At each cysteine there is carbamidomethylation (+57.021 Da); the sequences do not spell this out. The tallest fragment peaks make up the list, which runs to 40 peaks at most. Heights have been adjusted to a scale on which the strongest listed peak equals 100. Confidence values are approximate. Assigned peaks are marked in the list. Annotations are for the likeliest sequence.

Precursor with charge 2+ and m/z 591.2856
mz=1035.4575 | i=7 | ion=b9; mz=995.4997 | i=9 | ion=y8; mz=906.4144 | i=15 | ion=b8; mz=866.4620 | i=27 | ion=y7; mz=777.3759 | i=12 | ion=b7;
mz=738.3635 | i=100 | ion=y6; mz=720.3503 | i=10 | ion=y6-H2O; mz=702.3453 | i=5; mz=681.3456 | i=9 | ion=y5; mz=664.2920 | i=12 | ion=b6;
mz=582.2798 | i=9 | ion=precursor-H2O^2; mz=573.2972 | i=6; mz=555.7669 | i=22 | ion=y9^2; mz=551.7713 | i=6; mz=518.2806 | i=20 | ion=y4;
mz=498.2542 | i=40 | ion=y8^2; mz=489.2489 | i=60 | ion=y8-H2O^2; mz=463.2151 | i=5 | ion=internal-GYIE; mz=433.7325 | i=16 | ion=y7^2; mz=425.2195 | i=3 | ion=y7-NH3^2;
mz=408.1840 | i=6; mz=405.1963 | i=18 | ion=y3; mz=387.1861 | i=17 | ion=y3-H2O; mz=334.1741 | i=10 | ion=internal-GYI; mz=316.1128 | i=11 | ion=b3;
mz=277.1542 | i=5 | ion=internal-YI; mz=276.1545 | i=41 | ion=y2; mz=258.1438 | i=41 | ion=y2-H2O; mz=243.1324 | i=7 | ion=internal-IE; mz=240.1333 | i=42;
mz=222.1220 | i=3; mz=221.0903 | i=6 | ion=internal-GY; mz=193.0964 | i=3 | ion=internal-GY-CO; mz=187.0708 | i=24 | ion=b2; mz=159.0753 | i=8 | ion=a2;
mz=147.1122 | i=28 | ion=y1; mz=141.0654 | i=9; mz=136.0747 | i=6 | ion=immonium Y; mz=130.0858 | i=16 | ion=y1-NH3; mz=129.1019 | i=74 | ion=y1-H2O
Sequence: ADEKGYIEEK
Confidence: 0.99
Mods: none
Molecular formula: C51H80N12O20
Calculated monoisotopic mass: 1180.5612 Da
Error: -3.8 ppm
Explained intensity: 90%
Source protein: Secretagogin (SCGN, O76038)
Position in protein: 26-35
Protein's organism: Homo sapiens

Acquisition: Source species: Homo sapiens. Fragmentation: HCD.